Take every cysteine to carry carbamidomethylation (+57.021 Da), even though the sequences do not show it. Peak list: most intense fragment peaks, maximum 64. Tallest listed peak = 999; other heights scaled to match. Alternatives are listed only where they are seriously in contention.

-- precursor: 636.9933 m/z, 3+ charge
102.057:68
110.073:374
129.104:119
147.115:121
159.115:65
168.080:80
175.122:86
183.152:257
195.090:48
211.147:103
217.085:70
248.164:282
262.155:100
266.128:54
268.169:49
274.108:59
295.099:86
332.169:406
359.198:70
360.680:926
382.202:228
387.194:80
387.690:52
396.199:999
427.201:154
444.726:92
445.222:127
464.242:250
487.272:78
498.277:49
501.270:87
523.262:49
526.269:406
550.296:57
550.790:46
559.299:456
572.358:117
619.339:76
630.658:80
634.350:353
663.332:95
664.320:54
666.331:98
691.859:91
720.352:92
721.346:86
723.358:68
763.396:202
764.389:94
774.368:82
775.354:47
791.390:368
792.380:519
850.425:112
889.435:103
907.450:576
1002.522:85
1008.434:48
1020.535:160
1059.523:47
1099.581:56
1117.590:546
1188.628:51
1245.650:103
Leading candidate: [Gln->pyro-Glu]-QGTSAVHGAPLGSEGISETK 99%
PTMs: cyclisation to pyroglutamate on the N-terminus
Molecular formula: C80H129N23O31
Calculated mass: 1907.9225 Da
Precursor error: +18.6 ppm
Intensity explained: 56%
Backbone bonds with an ion: 12 of 19
Explained peaks: 102.057 -> Imm-E, 110.073 -> Imm-H, 129.104 -> y1-H2O, 147.115 -> y1, 183.152 -> internal-PL-CO, 195.090 -> internal-HG, 211.147 -> internal-PL, 217.085 -> internal-SE, 248.164 -> y2, 266.128 -> internal-HGA, 268.169 -> internal-PLG, 274.108 -> internal-GSE, 359.198 -> y3-H2O, 382.202 -> y7++, 387.194 -> internal-LGSE, 387.690 -> b9-H2O++, 445.222 -> y9-H2O++, 464.242 -> y4, 550.296 -> y11-H2O++, 550.790 -> y11-NH3++, 559.299 -> y11++, 634.350 -> y6, 664.320 -> b7, 691.859 -> y14++, 723.358 -> b16++, 763.396 -> y7, 774.368 -> b9-H2O, 775.354 -> b9-NH3, 792.380 -> b9, 850.425 -> y8, 889.435 -> y9-H2O, 907.450 -> y9, 1002.522 -> y10-H2O, 1020.535 -> y10, 1099.581 -> y11-H2O, 1117.590 -> y11, 1188.628 -> y12, 1245.650 -> y13

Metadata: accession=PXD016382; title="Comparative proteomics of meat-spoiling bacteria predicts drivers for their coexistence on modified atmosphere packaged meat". Peptides were produced with trypsin as the protease. Note that the data were acquired on Q Exactive HF-X with HCD fragmentation.